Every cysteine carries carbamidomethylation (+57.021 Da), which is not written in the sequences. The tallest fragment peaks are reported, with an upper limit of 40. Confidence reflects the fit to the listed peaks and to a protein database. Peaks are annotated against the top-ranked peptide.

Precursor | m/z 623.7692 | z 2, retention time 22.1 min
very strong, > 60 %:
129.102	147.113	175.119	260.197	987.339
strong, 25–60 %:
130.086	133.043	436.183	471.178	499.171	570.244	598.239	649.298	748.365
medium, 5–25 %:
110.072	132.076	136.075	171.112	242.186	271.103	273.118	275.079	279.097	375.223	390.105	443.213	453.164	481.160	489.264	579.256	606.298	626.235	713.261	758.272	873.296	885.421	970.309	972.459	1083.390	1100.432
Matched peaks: y1 +K 147.11, y2 +L 260.20, y3 +D 375.22, y4 +N 489.26, y5 +C 649.30, y6 +V 748.37, y7 +H 885.42, y7++ 443.21, y8 +S 972.46, b3 +GGC 275.08, b5 +SH 499.17, b6 +V 598.24, b7 +C 758.27, b9 +ND 987.34, b10 +L 1100.43, y1-H2O 129.10, y1-NH3 130.09, y2-H2O 242.19, b5-H2O 481.16, b9-NH3 970.31, b10-NH3 1083.39, a5 471.18, a6 570.24, internal-CND 390.11, imm(H) 110.07, imm(C(cam)) 133.04
Interpretation: GGCSHVCNDLK
Confidence in the match: 0.99
PTMs: only the fixed ones
Monoisotopic mass: 1245.5230 Da
Precursor mass error: +0.6 ppm
Intensity explained: 79%
Bonds covered: 8 of 10
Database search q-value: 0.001
Source protein: Low-density lipoprotein receptor (LDLR, P01130)
Taxon: Homo sapiens
Peptide ends: one end was not made by the enzyme

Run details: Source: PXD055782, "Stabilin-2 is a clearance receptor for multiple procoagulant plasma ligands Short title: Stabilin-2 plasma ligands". Source organism: Homo sapiens. Experimental condition: material: cultured cells incubated with human plasma; treatment: human plasma and biotin (TurboID proximity labeling); extract: streptavidin pull-down of biotinylated proteins. enzyme=trypsin. Instrument: Q Exactive, HCD.